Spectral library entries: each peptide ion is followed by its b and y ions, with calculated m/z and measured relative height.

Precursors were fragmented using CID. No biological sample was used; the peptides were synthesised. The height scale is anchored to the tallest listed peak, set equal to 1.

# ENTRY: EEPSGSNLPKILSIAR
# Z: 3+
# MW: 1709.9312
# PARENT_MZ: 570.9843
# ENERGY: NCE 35
	726.930 / 1.000 y14++
	559.356 / 0.516 y5+
	634.888 / 0.226 y12++
	446.272 / 0.161 y4+
	449.298 / 0.129 y8++
	678.404 / 0.129 y13++
	259.092 / 0.065 b2+
	359.240 / 0.065 y3+
	562.861 / 0.065 y10++
	606.377 / 0.065 y11++
	505.840 / 0.032 y9++

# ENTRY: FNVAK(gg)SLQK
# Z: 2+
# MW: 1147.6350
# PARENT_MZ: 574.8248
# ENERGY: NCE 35
	788.462 / 1.000 y6+
	262.119 / 0.650 b2+
	475.287 / 0.540 y4+
	717.425 / 0.530 y5+
	887.531 / 0.450 y7+
	674.362 / 0.260 b5+
	361.187 / 0.240 b3+
	1002.537 / 0.190 b8+
	444.269 / 0.120 y7++
	501.772 / 0.100 b8++
	432.224 / 0.080 b4+
	874.478 / 0.080 b7+
	388.255 / 0.060 y3+
	275.171 / 0.040 y2+
	761.394 / 0.040 b6+
	1001.574 / 0.040 y8+
	394.735 / 0.020 y6++
	359.216 / 0.010 y5++

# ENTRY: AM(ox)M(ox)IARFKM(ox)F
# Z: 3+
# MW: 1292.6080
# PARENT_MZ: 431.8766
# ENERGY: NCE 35
	538.275 / 1.000 y8++
	611.793 / 0.455 y9++
	408.215 / 0.364 y6++
	564.772 / 0.364 b9++
	166.086 / 0.182 y1+
	464.757 / 0.182 y7++
	219.080 / 0.091 b2+
	491.254 / 0.091 b8++
	313.122 / 0.061 y2+
	353.672 / 0.061 b6++
	372.697 / 0.061 y5++
	366.115 / 0.030 b3+

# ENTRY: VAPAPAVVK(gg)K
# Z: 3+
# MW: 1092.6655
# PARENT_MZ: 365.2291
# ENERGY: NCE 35
	462.287 / 1.000 y8++
	171.113 / 0.180 b2+
	488.319 / 0.050 y3+
	507.293 / 0.040 b6+
	244.663 / 0.030 y3++
	378.242 / 0.030 y6++
	294.197 / 0.020 y4++
	389.251 / 0.020 y2+
	497.806 / 0.020 y9++
	606.361 / 0.020 b7+
	755.477 / 0.010 y6+

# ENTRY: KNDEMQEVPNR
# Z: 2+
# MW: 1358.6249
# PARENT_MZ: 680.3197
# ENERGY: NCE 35
	386.215 / 1.000 y3+
	974.425 / 0.708 b8+
	485.283 / 0.618 y4+
	1231.537 / 0.607 y10+
	873.425 / 0.371 y7+
	1002.467 / 0.337 y8+
	1117.494 / 0.337 y9+
	742.384 / 0.303 y6+
	875.356 / 0.292 b7+
	614.326 / 0.236 y5+
	358.172 / 0.101 b3+
	618.255 / 0.090 b5+
	746.314 / 0.067 b6+
	487.215 / 0.056 b4+
	1185.521 / 0.056 b10+
	243.145 / 0.034 b2+
	616.272 / 0.034 y10++
	289.162 / 0.011 y2+
	309.631 / 0.011 b5++
	1071.478 / 0.011 b9+